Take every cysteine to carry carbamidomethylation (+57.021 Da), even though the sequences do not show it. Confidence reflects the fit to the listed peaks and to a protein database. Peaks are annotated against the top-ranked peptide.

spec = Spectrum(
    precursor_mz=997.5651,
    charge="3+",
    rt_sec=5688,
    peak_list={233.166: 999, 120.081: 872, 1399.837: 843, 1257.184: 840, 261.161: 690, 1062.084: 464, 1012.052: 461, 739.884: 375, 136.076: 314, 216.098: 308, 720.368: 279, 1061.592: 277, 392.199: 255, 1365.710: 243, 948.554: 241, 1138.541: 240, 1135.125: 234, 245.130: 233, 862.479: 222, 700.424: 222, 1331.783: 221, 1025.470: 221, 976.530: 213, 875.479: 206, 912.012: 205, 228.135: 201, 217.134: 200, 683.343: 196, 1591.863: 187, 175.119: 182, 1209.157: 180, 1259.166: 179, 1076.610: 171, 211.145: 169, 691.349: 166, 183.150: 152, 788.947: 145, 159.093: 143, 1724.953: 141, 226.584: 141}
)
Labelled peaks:
* 948.554 = y9
* 1076.610 = y10 +Q
* 1399.837 = y13 +PLL
* 700.424 = y13 2+
* 1025.470 = b10
* 1138.541 = b11 +I
* 683.343 = b13 2+ +LN
* 739.884 = b14 2+ +L
* 1591.863 = b15 +L
* 120.081 = imm(F)
First choice: IHSENTGNTAILNLLPLLQGNVGLIFTK, 90%
Modified residues: none; Molecular formula: C135H224N36O40; Monoisotopic mass: 2989.6601 Da; Cleavages seen: 7 of 27; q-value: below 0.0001

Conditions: Species of origin: Arabidopsis thaliana. Sample details: strain: Col-0; genotype: wild type; treatment: 15N metabolic labelling. The peptides result from digestion with trypsin. Instrument: Orbitrap Exploris 240; fragmentation: HCD.